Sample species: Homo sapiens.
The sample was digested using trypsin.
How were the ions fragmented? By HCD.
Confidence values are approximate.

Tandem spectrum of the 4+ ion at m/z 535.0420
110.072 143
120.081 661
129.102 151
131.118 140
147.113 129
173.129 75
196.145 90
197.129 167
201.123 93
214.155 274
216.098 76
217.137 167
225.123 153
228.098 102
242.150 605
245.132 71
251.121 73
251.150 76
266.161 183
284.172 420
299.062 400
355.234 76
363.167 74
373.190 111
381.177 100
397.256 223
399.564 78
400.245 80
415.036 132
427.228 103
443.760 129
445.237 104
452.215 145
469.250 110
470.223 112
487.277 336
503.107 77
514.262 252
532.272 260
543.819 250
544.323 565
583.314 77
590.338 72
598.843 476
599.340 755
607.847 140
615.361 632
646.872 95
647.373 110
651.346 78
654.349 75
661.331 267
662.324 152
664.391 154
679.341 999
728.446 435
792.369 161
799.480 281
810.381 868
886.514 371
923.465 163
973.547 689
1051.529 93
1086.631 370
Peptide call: KTNTSFMLQLSSALAFLHK [99%]
Modified residues: none
Explained intensity: 83%
Cleavages seen: 15 of 18
Precursor neutral mass: 2136.139 Da
Order not shown by the fragments: K1-T4
Annotation: [(110.07, "immonium H"), (120.08, "immonium F"), (129.10, "y1-H2O"), (147.11, "y1"), (173.13, "internal-LS-CO"), (201.12, "internal-LS"), (214.16, "internal-LQ-CO"), (216.10, "internal-TN"), (217.14, "internal-ML-CO"), (242.15, "internal-LQ"), (245.13, "internal-ML"), (251.15, "internal-LH"), (266.16, "y2-H2O"), (284.17, "y2"), (355.23, "internal-LQL"), (373.19, "internal-MLQ"), (397.26, "y3"), (400.25, "y7++"), (427.23, "b4-H2O"), (443.76, "y8++"), (445.24, "b4"), (487.28, "y9++"), (514.26, "b5-H2O"), (532.27, "b5"), (543.82, "y10++"), (544.32, "y4"), (598.84, "y11-H2O++"), (599.34, "y11-NH3++"), (607.85, "y11++"), (615.36, "y5"), (651.35, "a6"), (661.33, "b6-H2O"), (664.39, "y12++"), (679.34, "b6"), (728.45, "y6"), (792.37, "b7-H2O"), (799.48, "y7"), (810.38, "b7"), (886.51, "y8"), (923.47, "b8"), (973.55, "y9"), (1051.53, "b9"), (1086.63, "y10")]